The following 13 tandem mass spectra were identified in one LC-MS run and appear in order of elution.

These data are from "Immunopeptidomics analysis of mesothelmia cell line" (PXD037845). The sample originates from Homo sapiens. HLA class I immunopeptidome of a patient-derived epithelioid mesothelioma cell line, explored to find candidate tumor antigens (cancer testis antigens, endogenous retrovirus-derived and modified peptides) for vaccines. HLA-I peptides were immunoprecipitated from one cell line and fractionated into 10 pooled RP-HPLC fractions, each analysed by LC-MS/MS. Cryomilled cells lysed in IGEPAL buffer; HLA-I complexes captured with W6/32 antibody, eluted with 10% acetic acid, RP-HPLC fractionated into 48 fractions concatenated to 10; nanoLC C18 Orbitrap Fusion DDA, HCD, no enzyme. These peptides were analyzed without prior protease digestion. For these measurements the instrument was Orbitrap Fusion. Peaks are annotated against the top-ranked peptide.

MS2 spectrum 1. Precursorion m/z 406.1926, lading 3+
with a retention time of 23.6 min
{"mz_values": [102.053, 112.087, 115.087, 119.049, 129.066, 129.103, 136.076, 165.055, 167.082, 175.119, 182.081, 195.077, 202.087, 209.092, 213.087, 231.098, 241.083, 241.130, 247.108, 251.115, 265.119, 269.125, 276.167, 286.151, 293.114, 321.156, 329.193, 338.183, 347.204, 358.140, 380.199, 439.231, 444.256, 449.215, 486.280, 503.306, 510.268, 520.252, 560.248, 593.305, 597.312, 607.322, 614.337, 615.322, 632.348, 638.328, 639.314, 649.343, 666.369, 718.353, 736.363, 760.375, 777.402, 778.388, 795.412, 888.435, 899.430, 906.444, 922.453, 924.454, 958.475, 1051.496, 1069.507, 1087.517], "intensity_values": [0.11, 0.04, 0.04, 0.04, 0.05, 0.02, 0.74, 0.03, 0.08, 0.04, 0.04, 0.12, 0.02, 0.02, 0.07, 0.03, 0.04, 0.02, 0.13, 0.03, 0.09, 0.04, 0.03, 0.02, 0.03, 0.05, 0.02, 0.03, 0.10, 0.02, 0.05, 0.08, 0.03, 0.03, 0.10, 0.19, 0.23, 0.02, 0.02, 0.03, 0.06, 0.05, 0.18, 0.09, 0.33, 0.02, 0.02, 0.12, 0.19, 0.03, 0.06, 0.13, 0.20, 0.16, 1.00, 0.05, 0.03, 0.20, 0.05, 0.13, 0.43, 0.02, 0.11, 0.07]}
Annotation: y(6) = 795.412 | imm(Y) = 136.076 | y(7) = 958.475 | y(4) = 510.268 | y(6)-18 = 777.402 | y(5) = 666.369 | y(6)-17 = 778.388 | y(5)-17 = 649.343 | y(8)-18 = 1069.507 | a(1) = 102.053 | EY-28 internal = 265.119 | y(3) = 439.231 | y(8) = 1087.517 | y(2)-17 = 321.156 | b(2)-18 = 241.083 | imm(R-17) = 112.087 | y(1) = 182.081 | YER internal = 449.215 | y(2) = 338.183 | EY internal = 293.114 | a(2) = 231.098 | YERA internal = 520.252 | ER internal = 286.151 | RAT internal = 329.193
Match: EEYERATRY
ID confidence: 0.99
Calculated monoisotopic mass: 1215.5520 Da | Precursor mass error: +3.2 ppm

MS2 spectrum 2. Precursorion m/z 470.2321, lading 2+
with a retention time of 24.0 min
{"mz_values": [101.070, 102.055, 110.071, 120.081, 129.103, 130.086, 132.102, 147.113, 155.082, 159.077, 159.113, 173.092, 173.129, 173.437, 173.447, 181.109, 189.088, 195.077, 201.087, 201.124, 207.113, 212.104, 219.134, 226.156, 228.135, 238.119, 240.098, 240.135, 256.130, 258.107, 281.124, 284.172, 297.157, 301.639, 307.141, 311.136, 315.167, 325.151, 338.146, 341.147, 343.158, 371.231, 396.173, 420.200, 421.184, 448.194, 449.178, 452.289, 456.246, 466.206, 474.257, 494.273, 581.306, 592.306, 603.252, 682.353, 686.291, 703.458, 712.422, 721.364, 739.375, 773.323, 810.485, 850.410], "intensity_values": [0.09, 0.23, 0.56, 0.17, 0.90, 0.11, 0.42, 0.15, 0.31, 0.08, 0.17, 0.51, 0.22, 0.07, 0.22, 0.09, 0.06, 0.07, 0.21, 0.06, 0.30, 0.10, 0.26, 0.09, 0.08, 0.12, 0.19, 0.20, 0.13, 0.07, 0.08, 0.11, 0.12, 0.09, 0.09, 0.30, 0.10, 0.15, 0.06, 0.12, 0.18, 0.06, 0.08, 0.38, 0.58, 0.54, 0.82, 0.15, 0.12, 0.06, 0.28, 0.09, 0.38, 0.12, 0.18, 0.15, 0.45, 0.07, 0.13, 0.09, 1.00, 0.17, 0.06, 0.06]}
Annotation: y(7) = 739.375 | a(2) = 173.092 | y(5) = 581.306 | imm(E) = 102.055 | b(2) = 201.087 | b(3)-18 = 240.098 | imm(F) = 120.081 | y(6) = 682.353 | b(4)-18 = 341.147 | y(7)-18 = 721.364 | y(4) = 494.273 | b(3) = 258.107 | y(8)-18 = 850.410
Match: AEGTSARTF
ID confidence: 0.99
Calculated monoisotopic mass: 938.4458 Da | Precursor mass error: +4.1 ppm

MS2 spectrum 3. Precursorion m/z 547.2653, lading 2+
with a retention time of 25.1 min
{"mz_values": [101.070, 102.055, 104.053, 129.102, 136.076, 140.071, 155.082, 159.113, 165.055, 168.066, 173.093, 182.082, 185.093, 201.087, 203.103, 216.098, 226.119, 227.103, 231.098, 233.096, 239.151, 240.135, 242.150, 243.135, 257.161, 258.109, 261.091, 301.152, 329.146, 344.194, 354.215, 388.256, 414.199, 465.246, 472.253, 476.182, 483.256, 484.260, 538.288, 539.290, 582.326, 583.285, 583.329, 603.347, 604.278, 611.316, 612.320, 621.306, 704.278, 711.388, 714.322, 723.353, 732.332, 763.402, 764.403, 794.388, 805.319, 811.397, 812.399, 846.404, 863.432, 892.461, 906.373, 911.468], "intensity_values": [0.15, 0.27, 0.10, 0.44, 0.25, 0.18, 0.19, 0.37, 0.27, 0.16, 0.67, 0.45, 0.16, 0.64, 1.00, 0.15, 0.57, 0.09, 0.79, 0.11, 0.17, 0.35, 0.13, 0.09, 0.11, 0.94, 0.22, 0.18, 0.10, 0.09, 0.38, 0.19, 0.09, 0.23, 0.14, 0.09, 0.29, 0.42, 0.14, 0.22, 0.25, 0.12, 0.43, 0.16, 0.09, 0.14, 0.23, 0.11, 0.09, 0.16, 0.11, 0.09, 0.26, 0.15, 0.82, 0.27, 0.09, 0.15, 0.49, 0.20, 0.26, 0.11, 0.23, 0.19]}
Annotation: a(2) = 203.103 | b(2) = 231.098 | imm(E) = 102.055 | y(7) = 863.432 | y(7)-17 = 846.404 | y(3) = 388.256 | y(5) = 603.347 | imm(Q) = 101.070 | y(2)-18 = 242.150 | imm(M) = 104.053 | y(2)-17 = 243.135
Match: TEMESQKQL
ID confidence: 0.90
Calculated monoisotopic mass: 1092.5121 Da | Precursor mass error: +3.6 ppm
Probable second peptide in the scan: AEGAPQKEVY/2 at m/z 546.27, with y(1) = 182.082 | b(2) = 201.087 | b(3) = 258.109 | b(4) = 329.146 | y(4) = 538.288 | y(6) = 763.402 | b(8) = 811.397

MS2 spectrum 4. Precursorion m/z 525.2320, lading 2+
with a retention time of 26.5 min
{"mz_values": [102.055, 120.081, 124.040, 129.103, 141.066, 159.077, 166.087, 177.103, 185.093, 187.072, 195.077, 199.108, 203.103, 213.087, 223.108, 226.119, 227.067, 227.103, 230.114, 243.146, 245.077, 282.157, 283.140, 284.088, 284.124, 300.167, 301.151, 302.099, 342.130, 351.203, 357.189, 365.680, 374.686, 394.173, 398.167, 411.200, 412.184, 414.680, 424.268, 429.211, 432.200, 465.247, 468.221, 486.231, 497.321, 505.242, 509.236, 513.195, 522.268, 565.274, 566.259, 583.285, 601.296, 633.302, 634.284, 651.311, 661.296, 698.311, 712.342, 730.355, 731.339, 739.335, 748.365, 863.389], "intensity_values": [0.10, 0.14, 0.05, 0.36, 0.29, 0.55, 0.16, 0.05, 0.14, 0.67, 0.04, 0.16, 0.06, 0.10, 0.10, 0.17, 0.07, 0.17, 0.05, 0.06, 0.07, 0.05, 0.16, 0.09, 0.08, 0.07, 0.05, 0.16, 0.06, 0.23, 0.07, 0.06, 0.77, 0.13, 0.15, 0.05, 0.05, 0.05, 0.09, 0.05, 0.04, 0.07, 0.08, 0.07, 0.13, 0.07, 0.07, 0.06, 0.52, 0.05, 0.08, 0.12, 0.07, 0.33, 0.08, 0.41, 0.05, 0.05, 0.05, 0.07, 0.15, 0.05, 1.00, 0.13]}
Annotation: y(7) = 748.365 | y(7)^2 = 374.686 | b(2) = 187.072 | a(2) = 159.077 | y(5) = 522.268 | y(6) = 651.311 | y(6)-18 = 633.302 | y(3) = 351.203 | PE internal = 227.103 | y(1) = 166.087 | b(3) = 302.099 | PE-28 internal = 199.108 | PEGN internal = 398.167 | y(7)-17 = 731.339 | DP-28 internal = 185.093 | imm(F) = 120.081 | y(8) = 863.389 | PEGNKG internal = 583.285 | y(2) = 223.108 | imm(E) = 102.055 | DP internal = 213.087 | b(3)-18 = 284.088 | PEG internal = 284.124 | y(6)-17 = 634.284 | y(5)-17 = 505.242 | y(4) = 465.247 | ED-18 internal = 227.067 | y(7)-18 = 730.355 | ED internal = 245.077 | GNK internal = 300.167 | GNKG internal = 357.189 | NK internal = 243.146 | y(7)-18^2 = 365.680 | EDP internal = 342.130 | EGNK internal = 429.211 | y(8)^2 = 432.200
Match: GEDPEGNKGF
ID confidence: 0.99
Calculated monoisotopic mass: 1048.4462 Da | Precursor mass error: +3.1 ppm

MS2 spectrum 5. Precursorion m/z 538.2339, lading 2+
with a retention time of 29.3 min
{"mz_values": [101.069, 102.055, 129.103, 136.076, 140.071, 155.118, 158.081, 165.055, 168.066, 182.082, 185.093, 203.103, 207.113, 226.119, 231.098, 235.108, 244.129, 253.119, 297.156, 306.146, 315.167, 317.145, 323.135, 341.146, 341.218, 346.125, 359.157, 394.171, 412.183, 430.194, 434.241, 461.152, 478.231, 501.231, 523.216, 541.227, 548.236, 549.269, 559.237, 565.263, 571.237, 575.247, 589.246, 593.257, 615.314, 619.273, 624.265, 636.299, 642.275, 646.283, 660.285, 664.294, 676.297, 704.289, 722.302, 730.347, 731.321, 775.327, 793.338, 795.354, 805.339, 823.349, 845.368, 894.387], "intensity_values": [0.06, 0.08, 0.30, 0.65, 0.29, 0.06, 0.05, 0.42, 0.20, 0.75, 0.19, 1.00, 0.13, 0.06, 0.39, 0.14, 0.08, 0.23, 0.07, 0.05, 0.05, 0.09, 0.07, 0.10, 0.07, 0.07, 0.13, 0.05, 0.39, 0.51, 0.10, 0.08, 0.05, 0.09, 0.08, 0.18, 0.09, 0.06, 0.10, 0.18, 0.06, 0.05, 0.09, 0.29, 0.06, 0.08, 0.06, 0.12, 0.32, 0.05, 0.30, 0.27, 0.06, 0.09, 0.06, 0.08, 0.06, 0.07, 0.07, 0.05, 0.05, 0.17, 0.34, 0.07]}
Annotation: a(2) = 203.103 | y(1) = 182.082 | imm(Y) = 136.076 | DDKA internal = 430.194 | b(2) = 231.098 | y(7) = 845.368 | b(6)-18 = 642.275 | b(6) = 660.285 | y(2) = 253.119 | b(7) = 823.349 | y(2)-18 = 235.108 | DDK internal = 359.157 | KAYA internal = 434.241 | b(5) = 589.246 | y(6) = 730.347 | b(4) = 461.152 | imm(E) = 102.055 | DK internal = 244.129 | b(3) = 346.125 | b(8) = 894.387 | b(5)-18 = 571.237 | y(5) = 615.314 | b(7)-18 = 805.339 | a(7) = 795.354 | AYA internal = 306.146 | DKAY internal = 478.231 | DKA internal = 315.167
Match: TEDDKAYAY
ID confidence: 0.99
Calculated monoisotopic mass: 1074.4506 Da | Precursor mass error: +2.5 ppm

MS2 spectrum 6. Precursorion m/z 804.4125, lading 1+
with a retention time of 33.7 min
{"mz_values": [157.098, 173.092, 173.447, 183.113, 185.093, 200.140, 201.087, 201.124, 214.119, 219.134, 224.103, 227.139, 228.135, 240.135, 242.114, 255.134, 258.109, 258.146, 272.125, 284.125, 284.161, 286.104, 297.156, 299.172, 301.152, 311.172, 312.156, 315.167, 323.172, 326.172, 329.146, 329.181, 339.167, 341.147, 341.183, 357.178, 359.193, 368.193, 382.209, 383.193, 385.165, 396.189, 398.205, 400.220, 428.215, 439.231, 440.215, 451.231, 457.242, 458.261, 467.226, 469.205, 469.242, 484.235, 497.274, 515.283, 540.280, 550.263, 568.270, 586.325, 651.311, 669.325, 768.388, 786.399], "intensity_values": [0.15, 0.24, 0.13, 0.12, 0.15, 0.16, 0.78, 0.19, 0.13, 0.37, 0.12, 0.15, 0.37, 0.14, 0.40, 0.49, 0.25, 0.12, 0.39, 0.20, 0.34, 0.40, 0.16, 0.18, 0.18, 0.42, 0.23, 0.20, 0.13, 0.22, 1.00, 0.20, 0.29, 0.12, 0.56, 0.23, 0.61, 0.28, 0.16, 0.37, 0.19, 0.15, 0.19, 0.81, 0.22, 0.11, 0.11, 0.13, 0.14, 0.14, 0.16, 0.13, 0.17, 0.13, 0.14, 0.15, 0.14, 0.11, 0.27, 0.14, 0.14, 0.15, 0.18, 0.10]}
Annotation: b(4) = 329.146 | a(5) = 400.220 | b(2) = 201.087 | y(4)-18 = 359.193 | b(3) = 272.125 | AGV internal = 228.135 | y(2) = 219.134 | b(7)-18 = 568.270 | EAG internal = 258.109 | a(2) = 173.092 | EAGV internal = 357.178 | b(5) = 428.215 | GVGT internal = 315.167 | y(2)-18 = 201.124 | a(4) = 301.152 | b(6)-18 = 467.226 | y(6)-18 = 515.283 | b(8)-18 = 669.325 | y(5)-18 = 458.261 | y(7)-18 = 586.325 | VGT-18 internal = 240.135 | GVG internal = 214.119 | VGT internal = 258.146 | prec-18 = 786.399
Match: AEAGVGTTV
ID confidence: 0.99
Calculated monoisotopic mass: 803.4025 Da | Precursor mass error: +3.4 ppm

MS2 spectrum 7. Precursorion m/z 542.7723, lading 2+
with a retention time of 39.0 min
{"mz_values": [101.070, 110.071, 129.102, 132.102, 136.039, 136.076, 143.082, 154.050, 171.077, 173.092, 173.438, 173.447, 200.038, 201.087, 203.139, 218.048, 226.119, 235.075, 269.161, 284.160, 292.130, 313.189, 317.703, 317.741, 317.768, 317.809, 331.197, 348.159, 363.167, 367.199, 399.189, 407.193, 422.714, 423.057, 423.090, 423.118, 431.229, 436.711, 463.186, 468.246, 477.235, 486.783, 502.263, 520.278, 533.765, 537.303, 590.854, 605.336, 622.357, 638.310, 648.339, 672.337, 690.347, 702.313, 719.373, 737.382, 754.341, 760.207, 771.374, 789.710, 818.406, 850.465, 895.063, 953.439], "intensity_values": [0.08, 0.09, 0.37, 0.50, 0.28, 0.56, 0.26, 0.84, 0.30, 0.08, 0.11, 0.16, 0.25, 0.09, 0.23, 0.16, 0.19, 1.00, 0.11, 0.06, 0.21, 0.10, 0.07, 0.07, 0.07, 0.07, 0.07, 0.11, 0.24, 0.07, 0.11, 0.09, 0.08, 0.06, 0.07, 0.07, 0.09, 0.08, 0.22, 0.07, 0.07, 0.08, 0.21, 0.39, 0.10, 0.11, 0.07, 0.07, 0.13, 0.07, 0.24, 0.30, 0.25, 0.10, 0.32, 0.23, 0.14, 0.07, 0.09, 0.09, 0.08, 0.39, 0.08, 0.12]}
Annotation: b(2) = 235.075 | imm(Y) = 136.076 | y(1) = 132.102 | IDKY internal = 520.278 | y(7) = 850.465 | y(6)-18 = 719.373 | b(2)-64 = 171.077 | b(6)-64 = 690.347 | YQA internal = 363.167 | y(2) = 203.139 | y(6) = 737.382 | b(4) = 463.186 | b(6) = 754.341 | y(5) = 622.357 | b(8) = 953.439 | b(4)-64 = 399.189 | b(3) = 348.159 | prec-18^2 = 533.765 | y(3)-18 = 313.189 | DKY internal = 407.193 | b(7)-64 = 818.406 | imm(Q) = 101.070 | y(3) = 331.197 | y(4)-17 = 477.235 | b(3)-64 = 284.160
Match: SM[Oxidation]IDKYQAL
ID confidence: 0.99
Calculated monoisotopic mass: 1083.5270 Da | Precursor mass error: +2.8 ppm

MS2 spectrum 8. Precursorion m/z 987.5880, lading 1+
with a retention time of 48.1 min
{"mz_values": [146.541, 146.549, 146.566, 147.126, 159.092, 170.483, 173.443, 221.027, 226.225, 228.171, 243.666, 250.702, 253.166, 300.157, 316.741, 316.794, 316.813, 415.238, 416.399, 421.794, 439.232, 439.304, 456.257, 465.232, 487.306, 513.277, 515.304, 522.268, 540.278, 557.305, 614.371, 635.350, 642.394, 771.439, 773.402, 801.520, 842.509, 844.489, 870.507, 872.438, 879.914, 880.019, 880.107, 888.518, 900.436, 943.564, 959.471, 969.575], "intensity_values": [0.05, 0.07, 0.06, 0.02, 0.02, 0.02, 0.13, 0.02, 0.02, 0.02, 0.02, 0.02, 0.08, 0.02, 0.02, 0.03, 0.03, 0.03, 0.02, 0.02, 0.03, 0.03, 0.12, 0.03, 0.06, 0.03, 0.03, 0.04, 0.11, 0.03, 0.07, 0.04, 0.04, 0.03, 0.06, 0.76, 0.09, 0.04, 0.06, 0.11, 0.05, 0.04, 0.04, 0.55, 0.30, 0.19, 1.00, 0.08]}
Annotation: y(7) = 801.520 | b(4) = 456.257 | b(5)-17 = 540.278 | a(8) = 842.509 | prec-18 = 969.575 | b(8) = 870.507 | b(4)-17 = 439.232 | b(7) = 771.439 | b(5) = 557.305 | b(3) = 300.157
Match: GEIRTITVV
ID confidence: 0.99
Calculated monoisotopic mass: 986.5760 Da | Precursor mass error: +4.7 ppm

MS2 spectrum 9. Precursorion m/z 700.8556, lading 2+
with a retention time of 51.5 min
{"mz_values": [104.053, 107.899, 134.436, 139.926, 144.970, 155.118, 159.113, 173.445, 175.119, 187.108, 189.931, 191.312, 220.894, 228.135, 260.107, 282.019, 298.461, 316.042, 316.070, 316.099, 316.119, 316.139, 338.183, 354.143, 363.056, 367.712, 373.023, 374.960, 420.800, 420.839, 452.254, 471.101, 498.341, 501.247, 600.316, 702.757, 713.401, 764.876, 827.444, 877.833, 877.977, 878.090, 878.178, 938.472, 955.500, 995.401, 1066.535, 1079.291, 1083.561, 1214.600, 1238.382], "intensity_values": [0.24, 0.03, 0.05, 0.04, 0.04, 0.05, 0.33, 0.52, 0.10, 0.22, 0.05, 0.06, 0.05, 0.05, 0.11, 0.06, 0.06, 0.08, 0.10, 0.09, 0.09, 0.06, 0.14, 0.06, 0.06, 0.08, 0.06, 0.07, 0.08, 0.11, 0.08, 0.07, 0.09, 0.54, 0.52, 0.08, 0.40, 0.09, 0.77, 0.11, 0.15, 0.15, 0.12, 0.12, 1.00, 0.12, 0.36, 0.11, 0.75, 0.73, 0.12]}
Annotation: y(7) = 955.500 | y(6) = 827.444 | y(8) = 1083.561 | y(9) = 1214.600 | y(3) = 501.247 | y(4) = 600.316 | y(5) = 713.401 | y(8)-17 = 1066.535 | a(2) = 159.113 | imm(M) = 104.053 | b(2) = 187.108 | y(2) = 338.183 | y(7)-17 = 938.472 | MQ internal = 260.107 | y(1) = 175.119 | NL internal = 228.135
Match: SVMQQNLVYYR
ID confidence: 0.99
Calculated monoisotopic mass: 1399.6918 Da | Precursor mass error: +3.4 ppm

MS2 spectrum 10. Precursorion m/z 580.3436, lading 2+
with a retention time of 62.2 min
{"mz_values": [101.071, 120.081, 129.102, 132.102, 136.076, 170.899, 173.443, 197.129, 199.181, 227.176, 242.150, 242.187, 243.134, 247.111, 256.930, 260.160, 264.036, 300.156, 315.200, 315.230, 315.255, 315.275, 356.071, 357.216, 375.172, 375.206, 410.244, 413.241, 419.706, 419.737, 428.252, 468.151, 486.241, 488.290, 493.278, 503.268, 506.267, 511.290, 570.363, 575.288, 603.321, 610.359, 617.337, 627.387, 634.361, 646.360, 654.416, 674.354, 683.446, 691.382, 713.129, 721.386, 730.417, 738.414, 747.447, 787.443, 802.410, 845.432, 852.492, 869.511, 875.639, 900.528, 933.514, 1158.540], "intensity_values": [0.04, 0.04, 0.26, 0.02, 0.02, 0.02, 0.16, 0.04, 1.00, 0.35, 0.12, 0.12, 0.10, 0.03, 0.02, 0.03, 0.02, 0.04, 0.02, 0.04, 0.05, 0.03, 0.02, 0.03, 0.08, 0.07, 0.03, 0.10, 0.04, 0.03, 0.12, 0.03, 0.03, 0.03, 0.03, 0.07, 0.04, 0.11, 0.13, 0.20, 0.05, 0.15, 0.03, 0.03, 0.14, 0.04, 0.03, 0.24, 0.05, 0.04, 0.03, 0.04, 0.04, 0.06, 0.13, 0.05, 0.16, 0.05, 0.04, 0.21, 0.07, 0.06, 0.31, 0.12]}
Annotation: a(2) = 199.181 | b(2) = 227.176 | y(8) = 933.514 | y(8)-64 = 869.511 | y(5) = 634.361 | y(6) = 747.447 | y(5)-64 = 570.363 | ADIK internal = 428.252 | IK internal = 242.187 | y(2)-18 = 242.150 | y(2)-17 = 243.134 | b(4) = 413.241 | M[Oxidation]VQ internal = 375.172 | KM[Oxidation]V internal = 375.206 | KM[Oxidation]VQ internal = 503.268 | b(8) = 900.528 | y(6)-64 = 683.446 | IAD internal = 300.156 | y(6)-17 = 730.417 | y(4) = 506.267 | imm(Q) = 101.071 | IKM[Oxidation]V internal = 488.290 | y(5)-17 = 617.337 | M[Oxidation]V internal = 247.111 | b(6) = 654.416 | y(2) = 260.160 | DIK internal = 357.216 | y(1) = 132.102
Match: IIADIKM[Oxidation]VQI
ID confidence: 0.99
Calculated monoisotopic mass: 1158.6682 Da | Precursor mass error: +3.8 ppm

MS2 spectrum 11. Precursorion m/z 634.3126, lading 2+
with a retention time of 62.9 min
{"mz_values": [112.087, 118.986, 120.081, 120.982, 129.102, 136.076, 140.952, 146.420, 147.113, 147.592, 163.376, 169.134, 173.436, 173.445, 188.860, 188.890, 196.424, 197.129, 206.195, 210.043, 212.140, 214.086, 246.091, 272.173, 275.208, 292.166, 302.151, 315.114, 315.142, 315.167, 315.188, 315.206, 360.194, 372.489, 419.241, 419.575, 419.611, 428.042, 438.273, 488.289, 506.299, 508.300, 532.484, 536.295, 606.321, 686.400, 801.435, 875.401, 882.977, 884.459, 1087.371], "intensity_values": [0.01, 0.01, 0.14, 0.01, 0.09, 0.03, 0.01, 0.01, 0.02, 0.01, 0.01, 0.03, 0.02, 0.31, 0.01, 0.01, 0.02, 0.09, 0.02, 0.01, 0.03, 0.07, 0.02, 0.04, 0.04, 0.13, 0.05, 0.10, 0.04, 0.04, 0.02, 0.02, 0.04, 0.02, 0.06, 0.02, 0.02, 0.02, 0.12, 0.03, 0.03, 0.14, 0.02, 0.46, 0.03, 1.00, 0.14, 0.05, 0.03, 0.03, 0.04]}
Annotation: y(6) = 686.400 | imm(F) = 120.081 | y(7) = 801.435 | a(3) = 292.166 | y(3) = 419.241 | b(3)-18 = 302.151 | y(2) = 272.173 | y(8)-64 = 884.459 | imm(R-17) = 112.087
Match: ATFM[Oxidation]DPGIFPR
ID confidence: 0.90
Calculated monoisotopic mass: 1266.6067 Da | Precursor mass error: +3.1 ppm

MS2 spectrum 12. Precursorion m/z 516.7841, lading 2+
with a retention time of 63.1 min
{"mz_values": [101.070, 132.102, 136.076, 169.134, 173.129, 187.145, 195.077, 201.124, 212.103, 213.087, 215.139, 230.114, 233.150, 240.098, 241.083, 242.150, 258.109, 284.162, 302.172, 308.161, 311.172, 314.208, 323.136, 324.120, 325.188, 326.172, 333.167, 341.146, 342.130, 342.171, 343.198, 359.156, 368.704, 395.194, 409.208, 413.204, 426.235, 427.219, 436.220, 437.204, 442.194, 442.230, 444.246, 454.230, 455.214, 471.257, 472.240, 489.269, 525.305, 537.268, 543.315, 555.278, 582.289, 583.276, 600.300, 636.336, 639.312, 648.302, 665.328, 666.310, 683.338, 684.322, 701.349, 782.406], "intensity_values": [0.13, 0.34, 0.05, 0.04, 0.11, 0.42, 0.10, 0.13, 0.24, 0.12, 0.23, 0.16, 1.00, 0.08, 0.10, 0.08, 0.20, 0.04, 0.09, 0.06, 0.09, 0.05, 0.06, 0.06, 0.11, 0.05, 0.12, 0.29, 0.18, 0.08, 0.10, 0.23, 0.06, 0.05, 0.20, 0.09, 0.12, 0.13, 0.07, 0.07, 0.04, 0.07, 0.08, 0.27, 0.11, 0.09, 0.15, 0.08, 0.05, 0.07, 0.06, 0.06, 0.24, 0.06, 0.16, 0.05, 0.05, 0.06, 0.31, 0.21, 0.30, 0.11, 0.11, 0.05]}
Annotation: y(2) = 233.150 | y(1) = 132.102 | b(6)-18 = 683.338 | b(3)-18 = 341.146 | b(4)-18 = 454.230 | b(5)-18 = 582.289 | y(2)-18 = 215.139 | b(3) = 359.156 | b(2) = 258.109 | b(3)-17 = 342.130 | a(2) = 230.114 | b(5) = 600.300 | b(4) = 472.240 | a(1) = 101.070 | TV internal = 201.124 | TLQ-18 internal = 325.188 | b(4)-17 = 455.214 | TV-28 internal = 173.129 | b(6)-17 = 684.322 | b(6) = 701.349 | b(2)-17 = 241.083 | TLQ internal = 343.198 | TVT internal = 302.172 | a(4) = 444.246 | b(2)-18 = 240.098 | LQ internal = 242.150 | y(5)-18 = 543.315 | b(5)-17 = 583.276 | y(3)-18 = 314.208 | b(7)-18 = 782.406 | TVT-18 internal = 284.162
Match: QETLQTVTI
ID confidence: 0.99
Calculated monoisotopic mass: 1031.5499 Da | Precursor mass error: +3.6 ppm

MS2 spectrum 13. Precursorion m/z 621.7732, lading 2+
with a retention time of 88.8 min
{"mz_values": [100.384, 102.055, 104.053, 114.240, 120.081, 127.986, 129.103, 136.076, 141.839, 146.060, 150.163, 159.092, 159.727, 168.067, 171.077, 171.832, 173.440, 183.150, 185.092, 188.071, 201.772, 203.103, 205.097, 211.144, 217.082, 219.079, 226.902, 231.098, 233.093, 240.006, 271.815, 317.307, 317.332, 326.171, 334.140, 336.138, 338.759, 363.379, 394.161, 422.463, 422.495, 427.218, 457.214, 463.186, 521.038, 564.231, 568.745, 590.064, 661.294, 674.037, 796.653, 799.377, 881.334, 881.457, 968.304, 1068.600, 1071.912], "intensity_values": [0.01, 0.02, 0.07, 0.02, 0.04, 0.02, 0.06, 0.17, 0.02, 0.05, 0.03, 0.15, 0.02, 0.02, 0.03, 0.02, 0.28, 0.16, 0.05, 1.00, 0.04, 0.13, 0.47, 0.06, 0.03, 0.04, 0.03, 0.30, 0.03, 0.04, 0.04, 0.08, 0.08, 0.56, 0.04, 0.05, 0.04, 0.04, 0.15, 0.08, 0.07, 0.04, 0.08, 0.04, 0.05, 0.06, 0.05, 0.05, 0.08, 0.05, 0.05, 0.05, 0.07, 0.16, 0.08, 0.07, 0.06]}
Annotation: PID internal = 326.171 | y(1) = 205.097 | b(2) = 231.098 | imm(Y) = 136.076 | imm(W) = 159.092 | b(3) = 394.161 | a(2) = 203.103 | PIDM internal = 457.214 | imm(M) = 104.053 | b(5)-18 = 564.231 | y(2) = 336.138 | b(4)-18 = 463.186 | TPID internal = 427.218 | imm(E) = 102.055
Match: TEYSTPIDMW
ID confidence: 0.99
Calculated monoisotopic mass: 1241.5274 Da | Precursor mass error: +3.5 ppm